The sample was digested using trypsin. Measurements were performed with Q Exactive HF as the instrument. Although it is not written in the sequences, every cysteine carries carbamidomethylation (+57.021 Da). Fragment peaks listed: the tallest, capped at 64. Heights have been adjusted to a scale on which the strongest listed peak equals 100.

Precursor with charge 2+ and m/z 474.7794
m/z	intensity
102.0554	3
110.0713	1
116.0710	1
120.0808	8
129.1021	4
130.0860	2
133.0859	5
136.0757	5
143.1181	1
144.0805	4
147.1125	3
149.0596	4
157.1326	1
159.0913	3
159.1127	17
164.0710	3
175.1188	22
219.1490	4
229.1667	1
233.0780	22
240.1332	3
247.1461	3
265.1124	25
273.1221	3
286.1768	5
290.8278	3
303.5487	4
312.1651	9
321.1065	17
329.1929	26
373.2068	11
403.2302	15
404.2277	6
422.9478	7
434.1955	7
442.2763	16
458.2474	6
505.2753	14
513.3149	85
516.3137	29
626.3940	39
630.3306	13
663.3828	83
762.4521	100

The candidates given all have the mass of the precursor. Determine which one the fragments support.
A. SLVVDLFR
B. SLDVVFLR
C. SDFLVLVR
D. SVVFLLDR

Answer: D

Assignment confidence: 0.99
Fragment ions: y6 (762.45); y5 (663.38); y4 (516.31); y1 (175.12); a2 (159.11); y3 (403.23); imm(F) (120.08); b3 (286.18); int. VF-CO (219.15); y2-NH3 (273.12); int. VF (247.15)